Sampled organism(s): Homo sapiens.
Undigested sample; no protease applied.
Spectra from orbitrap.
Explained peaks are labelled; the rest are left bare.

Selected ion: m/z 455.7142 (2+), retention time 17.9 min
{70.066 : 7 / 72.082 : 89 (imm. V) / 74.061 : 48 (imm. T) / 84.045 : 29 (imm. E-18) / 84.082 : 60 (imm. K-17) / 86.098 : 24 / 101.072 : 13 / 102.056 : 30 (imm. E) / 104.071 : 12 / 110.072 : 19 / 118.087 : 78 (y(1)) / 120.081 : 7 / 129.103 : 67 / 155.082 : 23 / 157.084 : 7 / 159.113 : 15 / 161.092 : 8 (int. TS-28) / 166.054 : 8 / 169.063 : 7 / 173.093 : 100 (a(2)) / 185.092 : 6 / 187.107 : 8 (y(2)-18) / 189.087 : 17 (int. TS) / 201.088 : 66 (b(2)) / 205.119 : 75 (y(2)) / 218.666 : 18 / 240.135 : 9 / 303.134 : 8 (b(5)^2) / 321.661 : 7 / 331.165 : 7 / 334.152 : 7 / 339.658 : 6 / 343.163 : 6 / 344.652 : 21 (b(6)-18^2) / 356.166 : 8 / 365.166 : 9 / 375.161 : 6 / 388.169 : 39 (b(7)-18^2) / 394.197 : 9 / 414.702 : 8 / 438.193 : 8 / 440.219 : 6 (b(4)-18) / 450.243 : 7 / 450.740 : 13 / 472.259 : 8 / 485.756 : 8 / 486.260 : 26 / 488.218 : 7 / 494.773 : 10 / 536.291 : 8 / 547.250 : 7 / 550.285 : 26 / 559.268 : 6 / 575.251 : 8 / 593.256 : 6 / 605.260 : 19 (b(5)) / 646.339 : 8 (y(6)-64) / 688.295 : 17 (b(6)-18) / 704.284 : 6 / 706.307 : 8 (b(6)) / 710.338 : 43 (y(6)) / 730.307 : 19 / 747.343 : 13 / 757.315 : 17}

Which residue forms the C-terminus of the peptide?
That is valine (V).

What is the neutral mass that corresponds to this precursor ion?
909.414 Da, calculated as (m/z − 1.00728) × 2.

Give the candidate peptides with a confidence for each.
AEKEM[+15.9949]TSV
Confidence: 95%

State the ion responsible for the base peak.
Peak m/z 173.093 -> a(2): the first 2 residues (AE), charge 1+, minus CO.